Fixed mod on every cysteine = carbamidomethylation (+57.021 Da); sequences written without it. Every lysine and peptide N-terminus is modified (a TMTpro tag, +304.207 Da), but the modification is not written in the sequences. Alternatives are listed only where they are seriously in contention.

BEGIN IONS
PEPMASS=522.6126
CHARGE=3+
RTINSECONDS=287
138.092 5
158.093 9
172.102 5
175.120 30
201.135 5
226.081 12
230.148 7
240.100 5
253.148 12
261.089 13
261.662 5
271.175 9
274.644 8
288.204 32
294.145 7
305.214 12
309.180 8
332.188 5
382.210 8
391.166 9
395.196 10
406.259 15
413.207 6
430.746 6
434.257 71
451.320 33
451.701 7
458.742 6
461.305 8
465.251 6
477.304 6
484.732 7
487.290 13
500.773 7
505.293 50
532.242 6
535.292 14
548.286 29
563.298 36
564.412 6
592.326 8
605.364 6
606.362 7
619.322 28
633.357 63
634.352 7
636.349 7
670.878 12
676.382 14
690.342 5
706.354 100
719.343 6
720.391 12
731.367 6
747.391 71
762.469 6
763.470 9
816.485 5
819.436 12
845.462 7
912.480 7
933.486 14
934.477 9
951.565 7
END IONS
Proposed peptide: EAQNLSAMEIR - almost certain, 99%
Molecular formula: C59[13C]7H113N17[15N]2O22S | Mass error: -2.8 ppm | Intensity explained: 61% | Bond coverage: 9 of 10 | Protein: Isoleucine--tRNA ligase, mitochondrial (IARS2, Q9NSE4) | Residues: 171-181 | Taxon: Homo sapiens | Order taken from the database: M8-E9
Ion assignments:
mz,ion
175.120,y1+
288.204,y2+
548.286,y4+
274.644,y4++
619.322,y5+
706.354,y6+
819.436,y7+
933.486,y8+
434.257,b1+
505.293,b2+
633.357,b3+
747.391,b4+
158.093,y1-NH3+
271.175,y2-NH3+
487.290,b2-H2O+
406.259,a1+
477.304,a2+
605.364,a3+
261.089,internal ME
305.214,cleaved tag

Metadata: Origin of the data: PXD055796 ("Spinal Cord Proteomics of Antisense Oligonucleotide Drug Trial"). The sample originates from Homo sapiens. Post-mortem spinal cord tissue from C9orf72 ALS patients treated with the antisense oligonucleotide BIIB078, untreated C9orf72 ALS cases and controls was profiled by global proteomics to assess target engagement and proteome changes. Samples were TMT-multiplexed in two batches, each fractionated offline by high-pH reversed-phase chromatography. Recorded for this sample: run type: fraction series; material: spinal cord tissue; extract: high-pH reversed-phase peptide fraction; fraction: 54. Protease for the digest: trypsin. The instrument in this experiment was Orbitrap Astral; ions were fragmented by HCD.